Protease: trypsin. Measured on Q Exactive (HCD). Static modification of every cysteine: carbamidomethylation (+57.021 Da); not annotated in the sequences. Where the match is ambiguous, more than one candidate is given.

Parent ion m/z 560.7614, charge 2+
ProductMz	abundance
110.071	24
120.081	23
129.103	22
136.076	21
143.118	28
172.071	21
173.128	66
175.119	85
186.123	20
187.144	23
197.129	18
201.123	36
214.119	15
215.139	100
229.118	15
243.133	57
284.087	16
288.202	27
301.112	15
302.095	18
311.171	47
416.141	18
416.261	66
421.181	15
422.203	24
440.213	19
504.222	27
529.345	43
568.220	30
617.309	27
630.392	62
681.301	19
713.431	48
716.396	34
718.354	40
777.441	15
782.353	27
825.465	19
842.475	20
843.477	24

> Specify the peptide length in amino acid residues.
Length: 10 residues.

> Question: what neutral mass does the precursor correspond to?
M = (m/z − 1.00728) × 2 = 1119.508 Da.

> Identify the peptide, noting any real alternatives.
1. (-17.03)-QGGITLM(+15.99)MDR (probable)
2. (-17.03)-QGGITLMM(+15.99)DR (unlikely)

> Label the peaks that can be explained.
{"175.12": "y1", "421.18": "y3", "422.20": "b5-H2O", "440.21": "b5", "504.22": "y4-CH4SO", "568.22": "y4", "617.31": "y5-CH4SO", "681.30": "y5", "718.35": "y6-CH4SO", "782.35": "y6"}

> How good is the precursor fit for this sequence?
Theoretical m/z 560.7599; mass error +2.7 ppm.

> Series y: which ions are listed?
y1, y3, y4, y5 and y6.